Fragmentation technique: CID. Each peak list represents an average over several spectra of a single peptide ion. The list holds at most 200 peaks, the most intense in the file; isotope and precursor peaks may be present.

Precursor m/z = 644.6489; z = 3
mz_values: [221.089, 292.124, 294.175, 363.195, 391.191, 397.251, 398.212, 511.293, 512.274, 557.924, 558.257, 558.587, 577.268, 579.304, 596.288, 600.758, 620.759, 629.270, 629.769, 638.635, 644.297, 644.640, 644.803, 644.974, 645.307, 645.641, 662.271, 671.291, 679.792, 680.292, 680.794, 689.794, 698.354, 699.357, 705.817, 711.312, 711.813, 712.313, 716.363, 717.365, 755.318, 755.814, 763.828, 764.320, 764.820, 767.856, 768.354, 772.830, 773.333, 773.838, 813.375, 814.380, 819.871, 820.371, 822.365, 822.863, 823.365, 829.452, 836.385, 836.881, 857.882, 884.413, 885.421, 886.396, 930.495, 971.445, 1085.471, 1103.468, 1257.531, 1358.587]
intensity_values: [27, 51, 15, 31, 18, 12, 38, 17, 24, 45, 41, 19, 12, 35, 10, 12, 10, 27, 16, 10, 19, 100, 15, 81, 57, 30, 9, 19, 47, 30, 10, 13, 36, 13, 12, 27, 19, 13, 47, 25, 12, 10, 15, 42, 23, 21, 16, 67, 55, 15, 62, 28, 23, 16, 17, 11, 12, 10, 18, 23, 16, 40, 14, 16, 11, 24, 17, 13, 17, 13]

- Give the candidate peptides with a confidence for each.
  FLHIC[+57.0215]SN[+0.9840]ETIHGVEFK, near certain

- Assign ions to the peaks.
  parent+++	644.640
parent+++ iso1	644.974
parent+++ iso2	645.307
y6	716.363
y14+++	557.924
y14+++ iso1	558.257
b15-H2O++	884.413
b3	398.212
y6-H2O	698.354
y5	579.304
parent+++ iso3	645.641
y12++	711.312
y6 iso1	717.365
y14++ iso1	836.881
b14++	819.871
y13++	767.856
y12++ iso1	711.813
y14+++ iso2	558.587
y14++	836.385
b9-H2O	1085.471
b4	511.293
y13++ iso1	768.354
b14++ iso1	820.371
y2	294.175
y6-H2O iso1	699.357
b9	1103.468
y12++ iso2	712.313
b12++	705.817
y8	930.495
parent-H2O+++	638.635
y7	829.452